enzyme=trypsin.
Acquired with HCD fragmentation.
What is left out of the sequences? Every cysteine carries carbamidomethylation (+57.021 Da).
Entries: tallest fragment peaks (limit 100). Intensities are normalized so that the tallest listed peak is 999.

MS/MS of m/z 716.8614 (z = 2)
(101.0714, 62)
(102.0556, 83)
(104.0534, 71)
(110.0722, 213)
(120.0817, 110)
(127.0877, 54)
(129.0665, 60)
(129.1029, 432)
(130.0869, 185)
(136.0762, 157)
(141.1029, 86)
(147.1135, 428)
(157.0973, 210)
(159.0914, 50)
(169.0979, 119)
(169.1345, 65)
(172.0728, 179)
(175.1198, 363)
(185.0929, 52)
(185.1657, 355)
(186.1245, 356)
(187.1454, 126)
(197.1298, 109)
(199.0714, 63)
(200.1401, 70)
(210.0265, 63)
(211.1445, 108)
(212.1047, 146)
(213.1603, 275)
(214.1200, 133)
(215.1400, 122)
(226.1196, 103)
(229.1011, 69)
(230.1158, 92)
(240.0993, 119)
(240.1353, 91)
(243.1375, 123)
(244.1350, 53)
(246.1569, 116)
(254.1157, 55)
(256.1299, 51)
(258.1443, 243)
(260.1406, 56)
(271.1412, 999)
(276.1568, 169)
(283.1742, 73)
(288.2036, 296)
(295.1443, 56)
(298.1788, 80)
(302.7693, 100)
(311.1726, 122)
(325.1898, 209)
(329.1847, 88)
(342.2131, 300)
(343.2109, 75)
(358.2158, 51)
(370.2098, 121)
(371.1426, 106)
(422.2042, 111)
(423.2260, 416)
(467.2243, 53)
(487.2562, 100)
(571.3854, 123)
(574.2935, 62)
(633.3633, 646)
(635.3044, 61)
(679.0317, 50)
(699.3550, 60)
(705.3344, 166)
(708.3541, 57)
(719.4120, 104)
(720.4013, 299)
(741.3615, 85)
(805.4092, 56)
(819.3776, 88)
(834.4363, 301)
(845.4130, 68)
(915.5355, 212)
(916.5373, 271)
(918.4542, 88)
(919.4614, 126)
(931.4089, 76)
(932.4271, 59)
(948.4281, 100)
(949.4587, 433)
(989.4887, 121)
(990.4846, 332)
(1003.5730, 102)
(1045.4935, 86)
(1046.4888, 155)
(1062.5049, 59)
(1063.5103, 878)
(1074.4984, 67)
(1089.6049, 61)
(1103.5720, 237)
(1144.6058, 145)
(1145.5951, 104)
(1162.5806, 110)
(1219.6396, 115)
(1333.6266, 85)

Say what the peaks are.
147.1135 y1
276.1568 y2
423.2260 y3
633.3633 y5
720.4013 y6
834.4363 y7
949.4587 y8
1063.5103 y9
1162.5806 y10
157.0973 b2
271.1412 b3
370.2098 b4
130.0869 y1-NH3
258.1443 y2-H2O
1045.4935 y9-H2O
1046.4888 y9-NH3
254.1157 b3-NH3
467.2243 b5-NH3
129.1029 a2
342.2131 a4
172.0728 internal GN
185.0929 internal SP
186.1245 internal NV-CO
211.1445 internal PL
214.1200 internal NV
298.1788 internal SPL
358.2158 internal PLF
487.2562 internal PLFE
102.0556 imm(E)
120.0817 imm(F)

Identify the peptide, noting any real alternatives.
VGNVNDNSPLFEK (prob. 0.99)

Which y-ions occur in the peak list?
y1, y2, y3, y5, y6, y7, y8, y9 and y10.

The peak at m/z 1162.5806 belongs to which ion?
The ion y10 accounts for m/z 1162.5806: the last 10 residues (VNDNSPLFEK), charge 1+.

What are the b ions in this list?
b2, b3 and b4.

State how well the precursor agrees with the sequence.
Calculated m/z: 716.8570; error: +6.2 ppm.